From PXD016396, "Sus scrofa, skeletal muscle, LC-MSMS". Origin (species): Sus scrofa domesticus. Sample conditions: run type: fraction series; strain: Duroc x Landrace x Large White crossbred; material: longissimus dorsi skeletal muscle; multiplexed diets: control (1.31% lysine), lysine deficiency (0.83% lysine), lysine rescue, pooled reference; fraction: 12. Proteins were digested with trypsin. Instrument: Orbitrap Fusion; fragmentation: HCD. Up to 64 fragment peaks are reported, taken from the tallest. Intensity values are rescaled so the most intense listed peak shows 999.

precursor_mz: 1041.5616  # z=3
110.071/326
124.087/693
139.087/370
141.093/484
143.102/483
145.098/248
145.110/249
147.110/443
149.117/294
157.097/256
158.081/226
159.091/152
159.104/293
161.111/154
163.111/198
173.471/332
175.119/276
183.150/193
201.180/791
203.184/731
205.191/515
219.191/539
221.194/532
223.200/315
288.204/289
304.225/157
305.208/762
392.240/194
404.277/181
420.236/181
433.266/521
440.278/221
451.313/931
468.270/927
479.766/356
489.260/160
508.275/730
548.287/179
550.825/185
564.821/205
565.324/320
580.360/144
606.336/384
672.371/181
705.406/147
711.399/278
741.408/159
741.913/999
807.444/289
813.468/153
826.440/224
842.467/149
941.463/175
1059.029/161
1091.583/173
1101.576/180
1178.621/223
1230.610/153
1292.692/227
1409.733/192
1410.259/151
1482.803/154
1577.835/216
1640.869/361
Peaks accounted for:
- 175.119: y1
- 288.204: y2
- 672.371: y6
- 842.467: y8
- 1101.576: y10
- 1230.610: y11
- 1640.869: y15
- 392.240: b1
- 606.336: b3
- 705.406: b4
- 1482.803: b8
- 741.913: b8++
- 1091.583: b14++
- 1409.733: b21-NH3++
Peptide call: [iTRAQ8plex]-SVDVTEK[iTRAQ8plex]DPVTLEC[Carbamidomethyl]VVAGTPELR (confidence 99%)
Modifications: an iTRAQ 8-plex tag on the N-terminus, an iTRAQ 8-plex tag on K7 and carbamidomethylation on C14
Calculated mass: 3121.6790 Da
Precursor error: -5.1 ppm
Matched intensity: 18%
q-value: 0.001
Measured neutral mass: 3121.663 Da
Order not fixed by the main ion series: V2-D3, T5-D8, P9-L12, V16-A17, G18-E21